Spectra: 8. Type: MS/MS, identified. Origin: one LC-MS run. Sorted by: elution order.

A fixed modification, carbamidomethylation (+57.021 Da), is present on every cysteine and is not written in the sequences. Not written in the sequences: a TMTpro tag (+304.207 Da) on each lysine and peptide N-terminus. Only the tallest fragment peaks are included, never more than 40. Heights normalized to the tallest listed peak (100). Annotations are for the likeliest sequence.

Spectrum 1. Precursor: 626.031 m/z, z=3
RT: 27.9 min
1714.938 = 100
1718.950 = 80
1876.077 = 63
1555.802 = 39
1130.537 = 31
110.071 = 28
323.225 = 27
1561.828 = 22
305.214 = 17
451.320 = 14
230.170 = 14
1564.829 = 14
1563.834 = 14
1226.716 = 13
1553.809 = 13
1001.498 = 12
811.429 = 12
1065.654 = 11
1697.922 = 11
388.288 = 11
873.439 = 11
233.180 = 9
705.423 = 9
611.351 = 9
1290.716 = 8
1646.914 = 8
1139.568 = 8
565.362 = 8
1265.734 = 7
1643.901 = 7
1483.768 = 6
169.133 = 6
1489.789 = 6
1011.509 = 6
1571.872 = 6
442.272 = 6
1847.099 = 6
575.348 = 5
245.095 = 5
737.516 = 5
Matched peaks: 1876.077 precursor, 305.214 whole tag, 451.320 y(1), 811.429 y(4), 1065.654 b(4), 611.351 y(2), 1139.568 y(7), 1265.734 b(6), 1011.509 y(6), 737.516 b(1)
Leading candidate: KQAEAECK (fairly high, 90%)
From protein: Ecotropic viral integration site 5-like (Evi5l, A0A0G2K1A4); Location: 647-654; Taxon: Rattus norvegicus

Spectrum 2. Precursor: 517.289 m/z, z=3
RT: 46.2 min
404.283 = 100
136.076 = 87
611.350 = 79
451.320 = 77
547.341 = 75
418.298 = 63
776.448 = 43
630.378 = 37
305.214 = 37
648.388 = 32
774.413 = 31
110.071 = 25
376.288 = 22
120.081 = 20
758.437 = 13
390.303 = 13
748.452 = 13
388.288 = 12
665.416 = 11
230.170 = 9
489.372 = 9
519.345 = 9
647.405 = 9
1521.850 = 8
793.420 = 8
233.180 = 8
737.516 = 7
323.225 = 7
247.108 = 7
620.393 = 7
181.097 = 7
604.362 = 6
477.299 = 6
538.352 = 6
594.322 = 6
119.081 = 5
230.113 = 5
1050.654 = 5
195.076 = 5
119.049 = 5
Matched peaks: 136.076 immonium Y, 611.350 y(2), 451.320 y(1), 547.341 b(2), 418.298 b(1), 776.448 b(4), 630.378 b(3)-H2O, 305.214 whole tag, 648.388 b(3), 774.413 y(3), 758.437 b(4)-H2O, 390.303 a(1), 748.452 a(4), 519.345 a(2), 620.393 a(3), 594.322 y(2)-NH3, 230.113 internal TQ
Leading candidate: LETQYCK (high, 99%)
From protein: Microtubule-actin cross-linking factor 1 (Macf1, D3ZHV2); Location: 661-667; Taxon: Rattus norvegicus

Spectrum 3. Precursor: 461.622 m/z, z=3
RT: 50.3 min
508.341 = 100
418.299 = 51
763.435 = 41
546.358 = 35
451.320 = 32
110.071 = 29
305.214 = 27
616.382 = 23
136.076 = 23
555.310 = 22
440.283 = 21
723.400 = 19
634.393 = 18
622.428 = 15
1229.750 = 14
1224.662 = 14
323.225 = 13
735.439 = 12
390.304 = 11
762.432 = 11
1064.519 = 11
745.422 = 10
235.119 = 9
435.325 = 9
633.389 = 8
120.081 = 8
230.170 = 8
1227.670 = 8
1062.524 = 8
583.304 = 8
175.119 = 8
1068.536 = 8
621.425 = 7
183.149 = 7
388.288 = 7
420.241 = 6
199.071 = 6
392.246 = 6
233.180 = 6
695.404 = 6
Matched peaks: 508.341 y(2), 418.299 b(1), 546.358 b(2), 451.320 y(1), 305.214 whole tag, 390.304 a(1), 762.432 b(4), 633.389 b(3), 621.425 y(3)
Leading candidate: LQSEIGK (high, 99%)
From protein: Calcium/calmodulin-dependent protein kinase kinase 1 (Camkk1, P97756); Location: 130-136; Taxon: Rattus norvegicus

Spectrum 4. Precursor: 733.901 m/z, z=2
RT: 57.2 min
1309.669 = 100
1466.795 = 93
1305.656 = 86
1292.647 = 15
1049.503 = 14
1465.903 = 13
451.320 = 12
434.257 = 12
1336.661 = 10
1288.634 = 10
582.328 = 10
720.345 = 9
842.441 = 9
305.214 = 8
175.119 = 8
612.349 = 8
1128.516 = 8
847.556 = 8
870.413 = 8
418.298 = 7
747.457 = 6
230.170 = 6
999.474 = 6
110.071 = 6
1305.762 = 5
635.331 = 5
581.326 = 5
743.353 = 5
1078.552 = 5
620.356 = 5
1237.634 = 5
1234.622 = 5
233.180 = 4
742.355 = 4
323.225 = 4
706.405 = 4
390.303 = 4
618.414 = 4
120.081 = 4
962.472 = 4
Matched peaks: 1466.795 precursor, 1049.503 y(9), 720.345 y(6), 305.214 whole tag, 175.119 y(1), 418.298 b(1), 747.457 b(4), 1078.552 b(7), 390.303 a(1), 618.414 b(3), 962.472 y(8)
Leading candidate: LSLENCGLTR (fairly high, 90%)
From protein: Inter-alpha-trypsin inhibitor heavy chain 5 (Itih5, M0RAR2); Location: 494-503; Taxon: Rattus norvegicus

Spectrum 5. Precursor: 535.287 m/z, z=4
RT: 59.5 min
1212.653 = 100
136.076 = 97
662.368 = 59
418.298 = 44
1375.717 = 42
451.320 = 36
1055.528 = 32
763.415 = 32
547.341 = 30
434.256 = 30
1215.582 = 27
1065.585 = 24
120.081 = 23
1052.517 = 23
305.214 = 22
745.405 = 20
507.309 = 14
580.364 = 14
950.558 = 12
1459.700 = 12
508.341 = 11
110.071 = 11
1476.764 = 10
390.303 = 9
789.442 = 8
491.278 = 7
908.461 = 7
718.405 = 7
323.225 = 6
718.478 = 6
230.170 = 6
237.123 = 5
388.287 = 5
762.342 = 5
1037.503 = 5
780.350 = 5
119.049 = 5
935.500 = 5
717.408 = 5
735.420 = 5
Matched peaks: 1212.653 y(7), 136.076 immonium Y, 662.368 b(3), 418.298 b(1), 1375.717 y(8), 451.320 y(1), 1055.528 b(6)-H2O, 763.415 b(4), 547.341 b(2), 1065.585 y(6), 120.081 immonium F, 305.214 whole tag, 745.405 b(4)-H2O, 580.364 y(2), 950.558 y(5), 1459.700 b(9), 1476.764 y(9), 390.303 a(1), 908.461 b(5)-H2O, 735.420 a(4)
Leading candidate: LEDTYFDRDVEK (high, 99%)
From protein: Hydroxymethylglutaryl-CoA synthase, cytoplasmic (Hmgcs1, P17425); Location: 306-317; Taxon: Rattus norvegicus

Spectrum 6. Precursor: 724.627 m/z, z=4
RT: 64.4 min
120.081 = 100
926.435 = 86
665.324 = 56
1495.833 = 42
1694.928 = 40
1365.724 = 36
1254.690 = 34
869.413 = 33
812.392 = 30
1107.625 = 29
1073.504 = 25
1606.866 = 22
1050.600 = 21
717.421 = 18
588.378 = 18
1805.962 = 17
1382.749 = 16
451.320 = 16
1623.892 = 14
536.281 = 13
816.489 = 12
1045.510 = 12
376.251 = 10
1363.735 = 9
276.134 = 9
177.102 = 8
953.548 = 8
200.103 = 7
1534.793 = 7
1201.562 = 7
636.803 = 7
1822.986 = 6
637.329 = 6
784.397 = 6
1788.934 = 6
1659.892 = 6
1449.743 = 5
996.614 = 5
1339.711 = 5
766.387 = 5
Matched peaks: 120.081 immonium F, 926.435 b(6), 665.324 b(3), 1495.833 y(10), 1694.928 y(12), 1365.724 y(9)-NH3, 1254.690 y(8), 869.413 b(5), 812.392 b(4), 1107.625 y(7), 1073.504 b(7), 1606.866 y(11)-NH3, 1050.600 y(6), 717.421 y(3), 588.378 y(2), 1805.962 y(13)-NH3, 1382.749 y(9), 451.320 y(1), 1623.892 y(11), 536.281 b(2), 816.489 y(4), 1045.510 a(7), 376.251 b(1), 276.134 internal FQ, 953.548 y(5), 200.103 internal QA, 1201.562 b(8), 1822.986 y(13), 637.329 a(3), 784.397 a(4)
Leading candidate: ACEFGGFQAQIQFGPHVEHK (high, 99%)
From protein: Talin 2 (Tln2, D3ZA84); Location: 239-258; Taxon: Rattus norvegicus

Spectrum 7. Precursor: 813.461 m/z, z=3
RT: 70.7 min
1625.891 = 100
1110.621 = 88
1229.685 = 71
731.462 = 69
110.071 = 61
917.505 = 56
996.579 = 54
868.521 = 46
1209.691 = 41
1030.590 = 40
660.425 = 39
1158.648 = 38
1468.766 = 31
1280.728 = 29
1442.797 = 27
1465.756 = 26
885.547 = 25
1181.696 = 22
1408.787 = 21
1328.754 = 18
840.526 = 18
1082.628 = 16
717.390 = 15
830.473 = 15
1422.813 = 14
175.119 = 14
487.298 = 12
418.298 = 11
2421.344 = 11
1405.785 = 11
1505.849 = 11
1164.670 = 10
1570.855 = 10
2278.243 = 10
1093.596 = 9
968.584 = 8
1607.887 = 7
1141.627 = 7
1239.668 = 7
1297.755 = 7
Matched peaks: 1110.621 b(7), 1229.685 y(11), 731.462 b(4), 110.071 immonium H, 917.505 y(8), 996.579 b(6), 868.521 b(5), 1209.691 b(8), 1030.590 y(9), 660.425 b(3), 1158.648 y(10), 1280.728 b(9), 1442.797 y(13), 1181.696 a(8), 1408.787 b(10), 1328.754 y(12), 840.526 a(5), 1082.628 a(7), 717.390 y(6), 830.473 y(7), 175.119 y(1), 487.298 y(4), 418.298 b(1), 1570.855 y(14), 1093.596 b(7)-NH3, 968.584 a(6), 1141.627 y(10)-NH3
Leading candidate: ILEAHQNVAQLSLTEAQLR (high, 99%)
From protein: FERM domain containing kindlin 3 (Fermt3, B2GVB9); Location: 522-540; Taxon: Rattus norvegicus

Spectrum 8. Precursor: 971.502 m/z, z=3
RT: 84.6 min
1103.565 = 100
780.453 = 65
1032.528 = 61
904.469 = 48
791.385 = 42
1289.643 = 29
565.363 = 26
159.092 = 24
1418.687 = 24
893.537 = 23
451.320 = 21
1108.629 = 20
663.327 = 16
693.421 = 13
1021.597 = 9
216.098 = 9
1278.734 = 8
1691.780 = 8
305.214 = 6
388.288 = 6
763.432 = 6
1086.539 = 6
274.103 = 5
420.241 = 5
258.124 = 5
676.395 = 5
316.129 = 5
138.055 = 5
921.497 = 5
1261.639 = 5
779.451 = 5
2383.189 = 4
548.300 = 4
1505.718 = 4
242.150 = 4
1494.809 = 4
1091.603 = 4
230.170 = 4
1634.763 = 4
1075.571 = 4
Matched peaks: 1103.565 b(7), 780.453 y(4), 1032.528 b(6), 904.469 b(5), 791.385 b(4), 1289.643 b(8), 565.363 y(2), 159.092 immonium W, 1418.687 b(9), 893.537 y(5), 451.320 y(1), 1108.629 y(7), 663.327 b(3), 693.421 y(3), 1021.597 y(6), 216.098 internal SQ, 1278.734 y(9), 1691.780 b(12), 305.214 whole tag, 763.432 y(4)-NH3, 1086.539 b(7)-NH3, 274.103 internal SEG, 420.241 b(1), 258.124 internal AW, 676.395 y(3)-NH3, 316.129 internal WE, 548.300 b(2), 1505.718 b(10), 242.150 internal QL, 1494.809 y(11), 1091.603 y(7)-NH3, 1634.763 b(11), 1075.571 a(7)
Leading candidate: DQDQLQAWESEGLSQISQNK (high, 99%)
From protein: UDP-N-acetylglucosamine pyrophosphorylase 1 (Uap1, D3ZF39); Location: 83-102; Taxon: Rattus norvegicus

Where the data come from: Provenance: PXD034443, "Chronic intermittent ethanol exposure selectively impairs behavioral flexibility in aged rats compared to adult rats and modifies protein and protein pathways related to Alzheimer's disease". Biological source: Rattus norvegicus. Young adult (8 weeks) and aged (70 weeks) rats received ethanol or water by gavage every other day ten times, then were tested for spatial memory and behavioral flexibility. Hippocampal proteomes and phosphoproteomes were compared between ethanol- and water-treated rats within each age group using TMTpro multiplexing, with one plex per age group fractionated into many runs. The sample: material: hippocampus; time: aged (70 weeks old at start); tmt mix: ethanol gavage and water gavage rats; fraction: 17. The enzyme used for digestion was trypsin. Recorded on Q Exactive HF.